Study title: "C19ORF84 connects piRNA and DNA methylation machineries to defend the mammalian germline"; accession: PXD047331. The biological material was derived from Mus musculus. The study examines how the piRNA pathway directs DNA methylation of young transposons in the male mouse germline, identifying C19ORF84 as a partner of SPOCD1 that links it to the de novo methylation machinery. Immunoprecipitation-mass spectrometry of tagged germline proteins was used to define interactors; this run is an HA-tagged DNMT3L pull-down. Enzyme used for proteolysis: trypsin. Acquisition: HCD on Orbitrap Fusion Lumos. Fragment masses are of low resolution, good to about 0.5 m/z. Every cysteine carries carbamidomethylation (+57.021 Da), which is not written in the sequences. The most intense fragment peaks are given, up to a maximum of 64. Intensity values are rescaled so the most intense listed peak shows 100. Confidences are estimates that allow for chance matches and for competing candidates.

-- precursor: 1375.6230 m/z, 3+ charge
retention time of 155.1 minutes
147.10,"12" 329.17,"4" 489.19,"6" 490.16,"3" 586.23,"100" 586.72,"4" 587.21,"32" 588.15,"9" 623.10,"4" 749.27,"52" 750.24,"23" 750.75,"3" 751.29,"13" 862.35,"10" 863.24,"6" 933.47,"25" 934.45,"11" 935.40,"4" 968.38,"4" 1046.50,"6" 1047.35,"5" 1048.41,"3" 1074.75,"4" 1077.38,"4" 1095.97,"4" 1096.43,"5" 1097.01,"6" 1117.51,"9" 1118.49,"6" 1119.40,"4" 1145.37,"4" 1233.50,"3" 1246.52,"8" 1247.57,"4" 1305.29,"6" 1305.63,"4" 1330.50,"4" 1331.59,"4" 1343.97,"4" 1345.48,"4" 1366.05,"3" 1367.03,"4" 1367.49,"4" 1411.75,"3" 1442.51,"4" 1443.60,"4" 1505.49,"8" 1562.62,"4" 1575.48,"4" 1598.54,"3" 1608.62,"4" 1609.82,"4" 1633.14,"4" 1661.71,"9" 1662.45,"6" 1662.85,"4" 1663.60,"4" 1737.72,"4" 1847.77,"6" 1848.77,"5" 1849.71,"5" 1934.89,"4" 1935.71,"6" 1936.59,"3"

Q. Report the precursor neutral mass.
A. 4123.847 Da, calculated as (m/z − 1.00728) × 3.

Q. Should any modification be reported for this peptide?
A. Yes, list oxidation on M1.

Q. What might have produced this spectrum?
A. M(+15.99)SDSADKPIDNDAEGVWSPDIEQSFQEALAIYPPCGR
ID confidence: 98%
Close rivals: n/a

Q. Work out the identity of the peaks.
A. y5 = 586.23 | y6 = 749.27 | y8 or y16^2+ = 933.47 | y6 13C = 750.24 | y7 = 862.35 | y10 = 1117.51 | b16 = 1661.71 | y11 = 1246.52 | b14 = 1505.49 | b17 = 1847.77 | y9 = 1046.50 | y7 13C = 863.24 | y4 = 489.19 | y10 13C = 1118.49 | y14 13C = 1609.82 | b12 = 1305.63 | b6 = 623.10 | b18 = 1934.89 | y19^2+ = 1095.97 | y14 = 1608.62 | y11 13C = 1247.57 | b15 = 1562.62 | b18^2+ = 968.38

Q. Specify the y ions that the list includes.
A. y4, y5, y6, y7, y9, y10, y11, y14 and y19.